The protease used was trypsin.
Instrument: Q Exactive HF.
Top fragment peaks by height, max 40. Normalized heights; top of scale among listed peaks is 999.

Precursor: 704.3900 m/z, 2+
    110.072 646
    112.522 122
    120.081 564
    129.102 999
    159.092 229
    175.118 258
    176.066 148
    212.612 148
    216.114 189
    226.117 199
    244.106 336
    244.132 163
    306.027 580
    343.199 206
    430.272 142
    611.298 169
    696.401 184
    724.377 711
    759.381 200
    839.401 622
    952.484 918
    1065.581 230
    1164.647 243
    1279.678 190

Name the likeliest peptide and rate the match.
- KDVIIDLLC(cam)YR - very strong, 99%

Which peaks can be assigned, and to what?
y1 175.118, y4 611.298, y5 724.377, y6 839.401, y7 952.484, y8 1065.581, y9 1164.647, y10 1279.678, b2 244.132, b3 343.199, b2-H2O 226.117

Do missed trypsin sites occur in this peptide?
Total missed: 1 (after K1).